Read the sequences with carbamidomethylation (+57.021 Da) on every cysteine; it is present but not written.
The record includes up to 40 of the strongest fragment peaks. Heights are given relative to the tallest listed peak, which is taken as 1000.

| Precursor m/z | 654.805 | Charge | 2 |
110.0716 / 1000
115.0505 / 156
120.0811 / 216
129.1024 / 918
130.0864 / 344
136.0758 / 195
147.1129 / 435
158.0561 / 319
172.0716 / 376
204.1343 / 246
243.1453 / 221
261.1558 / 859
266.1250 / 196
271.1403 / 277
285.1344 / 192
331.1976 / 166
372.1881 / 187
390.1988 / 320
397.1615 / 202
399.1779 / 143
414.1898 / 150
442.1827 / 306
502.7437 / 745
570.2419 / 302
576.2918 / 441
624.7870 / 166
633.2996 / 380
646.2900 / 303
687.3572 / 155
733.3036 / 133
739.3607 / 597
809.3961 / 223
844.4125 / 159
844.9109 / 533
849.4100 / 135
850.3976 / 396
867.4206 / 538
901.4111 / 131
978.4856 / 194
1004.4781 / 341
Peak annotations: 110.0716: immonium H | 115.0505: int GG | 120.0811: immonium F | 129.1024: y_1-H2O | 130.0864: y_1-NH3 | 136.0758: immonium Y | 147.1129: y_1 | 158.0561: b_1 | 204.1343: y_2 | 243.1453: y_3-H2O | 261.1558: y_3 | 266.1250: int HQ | 285.1344: int FH | 372.1881: y_4-H2O | 390.1988: y_4 | 414.1898: a_3 | 442.1827: b_3 | 502.7437: y_9++ | 570.2419: b_4 | 646.2900: p-NH3++ | 733.3036: b_5 | 739.3607: y_7 | 849.4100: y_8-H2O | 850.3976: y_8-NH3 | 867.4206: y_8 | 1004.4781: y_9
Peptide matches:
1. (+43.01)-NFHQYSVEGGK, probability 99%
Mods: carbamylation on the N-terminus
Intensity explained: 73%
Cleavages seen: 9 of 10

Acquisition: The sample was obtained from Homo sapiens. Proteins were cut into peptides with trypsin. Frag. method: HCD.